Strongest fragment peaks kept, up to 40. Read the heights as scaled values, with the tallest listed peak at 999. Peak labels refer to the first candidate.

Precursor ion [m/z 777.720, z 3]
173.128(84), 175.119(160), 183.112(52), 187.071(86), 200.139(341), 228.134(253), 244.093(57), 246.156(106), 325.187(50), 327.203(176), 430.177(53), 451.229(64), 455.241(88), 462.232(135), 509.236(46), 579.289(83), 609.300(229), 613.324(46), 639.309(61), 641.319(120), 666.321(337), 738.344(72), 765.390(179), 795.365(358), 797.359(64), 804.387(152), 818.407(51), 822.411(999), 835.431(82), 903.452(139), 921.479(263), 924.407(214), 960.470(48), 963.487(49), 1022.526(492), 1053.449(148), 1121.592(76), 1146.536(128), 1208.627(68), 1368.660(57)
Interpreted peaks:
y1: 175.119
a2: 200.139
b2: 228.134
internal PVQ: 325.187
b3: 327.203
y3: 451.229
internal VSQF: 462.232
y4: 579.289
b6: 639.309
y5: 666.321
y6: 765.390
b8-NH3: 818.407
y7: 822.411
b8: 835.431
y8: 921.479
b9: 963.487
y9: 1022.526
y10: 1121.592
y11: 1208.627
y12: 1368.660
Interpretation: NLVSQD(-18.01)PVQC(+57.02)SVTVGVSQFER [60%]; else NLVS(-18.01)QDPVQC(+57.02)SVTVGVSQFER [25%]
Measured neutral mass: 2330.138 Da

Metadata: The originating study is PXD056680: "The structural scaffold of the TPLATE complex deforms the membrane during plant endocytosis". Organism of origin: Arabidopsis thaliana. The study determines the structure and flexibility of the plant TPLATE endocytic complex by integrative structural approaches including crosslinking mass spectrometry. Digestion of the proteins employed trypsin.